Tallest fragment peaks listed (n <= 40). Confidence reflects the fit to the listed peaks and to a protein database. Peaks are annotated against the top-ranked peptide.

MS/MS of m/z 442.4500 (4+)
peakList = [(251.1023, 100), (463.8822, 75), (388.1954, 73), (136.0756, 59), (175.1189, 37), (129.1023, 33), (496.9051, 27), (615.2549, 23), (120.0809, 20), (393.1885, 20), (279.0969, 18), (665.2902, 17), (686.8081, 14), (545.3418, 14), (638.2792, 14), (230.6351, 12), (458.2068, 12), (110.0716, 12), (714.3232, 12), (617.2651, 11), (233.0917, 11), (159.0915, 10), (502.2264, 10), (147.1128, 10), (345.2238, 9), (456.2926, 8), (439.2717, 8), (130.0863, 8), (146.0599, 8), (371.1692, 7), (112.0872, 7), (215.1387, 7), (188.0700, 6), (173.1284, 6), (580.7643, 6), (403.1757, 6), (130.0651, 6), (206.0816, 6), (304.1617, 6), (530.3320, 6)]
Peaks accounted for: immonium R-NH3 = 112.0872, immonium Y = 136.0756, immonium W = 159.0915, y1 = 175.1189, y3(2+) = 230.6351, a2 = 251.1023, b2 = 279.0969, y2 = 304.1617, y5(2+) = 388.1954, y8(3+) = 393.1885, internal DRM = 403.1757, y10(3+) = 463.8822, y11(3+) = 496.9051, y7-H2O(2+) = 502.2264, y8-NH3(2+) = 580.7643, internal PDRMD = 615.2549, y9-NH3(2+) = 638.2792, y10-NH3(2+) = 686.8081
Candidate sequences:
- DYVPDRMDWERER | 0.90
Elemental formula: C75H111N23O25S
Intensity explained: 69%
Cleavages seen: 7 of 12
Protein: YLP motif-containing protein 1 (YLPM1, P49750)
Position in protein: 1388-1400
Order not shown by the fragments: D1-Y2, P4-D5, R6-D8, W9-E10

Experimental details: The sample derives from Homo sapiens. Conditions of this sample: material: peripheral blood mononuclear cells; treatment: untreated control; extract: nuclear proteins; method: Q Exactive LC-MS/MS. The proteins were cleaved with trypsin. Fragmentation was done with HCD.